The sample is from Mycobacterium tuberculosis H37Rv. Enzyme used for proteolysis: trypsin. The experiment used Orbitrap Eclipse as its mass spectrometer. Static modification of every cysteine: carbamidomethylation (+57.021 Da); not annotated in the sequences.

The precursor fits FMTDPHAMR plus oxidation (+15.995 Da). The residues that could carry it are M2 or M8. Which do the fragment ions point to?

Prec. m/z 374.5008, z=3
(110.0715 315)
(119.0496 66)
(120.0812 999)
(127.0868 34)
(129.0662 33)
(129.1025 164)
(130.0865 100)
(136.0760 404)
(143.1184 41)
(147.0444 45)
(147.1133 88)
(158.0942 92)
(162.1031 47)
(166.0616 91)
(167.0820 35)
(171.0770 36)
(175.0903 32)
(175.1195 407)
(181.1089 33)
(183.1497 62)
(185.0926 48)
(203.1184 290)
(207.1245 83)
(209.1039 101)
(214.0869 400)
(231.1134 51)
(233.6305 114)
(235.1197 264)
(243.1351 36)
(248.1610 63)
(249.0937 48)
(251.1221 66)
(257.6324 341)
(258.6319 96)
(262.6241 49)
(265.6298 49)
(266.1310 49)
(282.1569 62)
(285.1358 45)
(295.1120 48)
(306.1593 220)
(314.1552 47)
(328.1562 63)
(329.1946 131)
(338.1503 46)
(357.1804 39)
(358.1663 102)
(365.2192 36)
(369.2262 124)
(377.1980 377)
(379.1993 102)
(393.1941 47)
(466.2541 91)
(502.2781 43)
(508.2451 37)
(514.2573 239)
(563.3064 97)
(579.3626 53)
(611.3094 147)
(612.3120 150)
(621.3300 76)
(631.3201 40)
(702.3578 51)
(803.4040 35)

There is a fit between y4++ at 257.6324, y3+ at 377.1980 and y4+ at 514.2573 and M2, and none between y4++ at 257.6324, y3+ at 377.1980 and y4+ at 514.2573 and M8. The modification sits at M2, so the peptide is FM(+15.99)TDPHAMR.

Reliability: confident, 99%
Identified fragments: immonium H = 110.0715, immonium F = 120.0812, y1-NH3+ = 158.0942, y1+ = 175.1195, HA-CO internal = 181.1089, PH-CO internal = 207.1245, HA internal = 209.1039, b2-CH4SO+ = 231.1134, PH internal = 235.1197, y4++ = 257.6324, b2+ = 295.1120, y2+ = 306.1593, y3+ = 377.1980, y4+ = 514.2573, y5+ = 611.3094